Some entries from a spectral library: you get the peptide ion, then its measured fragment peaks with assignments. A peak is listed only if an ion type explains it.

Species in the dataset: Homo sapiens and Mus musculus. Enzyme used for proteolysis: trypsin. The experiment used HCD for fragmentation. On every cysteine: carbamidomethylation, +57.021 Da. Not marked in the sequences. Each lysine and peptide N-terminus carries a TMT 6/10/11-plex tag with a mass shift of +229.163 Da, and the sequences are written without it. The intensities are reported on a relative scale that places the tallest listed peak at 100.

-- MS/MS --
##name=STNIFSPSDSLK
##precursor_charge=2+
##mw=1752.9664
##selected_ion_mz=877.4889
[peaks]
230.170:100 <whole tag>
289.208:8 <a1+>
317.202:16 <b1+>
376.275:55 <y1+>
390.253:5 <a2+>
418.250:15 <b2+>
489.359:14 <y2+>
504.297:15 <a3+>
532.292:67 <b3+>
576.391:55 <y3+>
617.379:36 <a4+>
645.376:42 <b4+>
691.415:7 <y4+>
764.448:11 <a5+>
775.418:5 <b5-NH3+>
778.451:4 <y5+>
792.441:37 <b5+>
851.477:8 <a6+>
861.457:6 <b6-H2O+>
868.975:6 <precursor-NH3++>
875.499:45 <y6+>
879.474:25 <b6+>
944.534:5 <y7-H2O+>
962.531:30 <y7+>
1109.599:26 <y8+>
1178.582:15 <b9+>
1265.623:5 <b10+>
Conf.: 0.99

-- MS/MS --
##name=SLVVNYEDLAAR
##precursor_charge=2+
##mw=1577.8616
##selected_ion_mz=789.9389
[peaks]
112.087:4 <R-NH3 immonium>
136.075:11 <Y immonium>
158.092:11 <y1-NH3+>
175.118:51 <y1+>
229.128:10 <y2-NH3+>
230.169:100 <whole tag>
246.158:5 <y2+>
289.206:11 <a1+>
300.162:7 <y3-NH3+>
317.200:42 <b1+>
402.290:14 <a2+>
408.140:6 <int(YED)>
413.251:5 <y4-NH3+>
430.279:89 <b2+>
501.359:6 <a3+>
529.353:47 <b3+>
545.303:14 <y5+>
628.423:16 <b4+>
742.462:22 <b5+>
781.435:20 <precursor-NH3++>
837.408:6 <y7+>
905.517:5 <b6+>
951.444:7 <y8+>
1050.525:8 <y9+>
1149.591:18 <b8+>
1262.656:5 <y11+>
Conf.: 0.99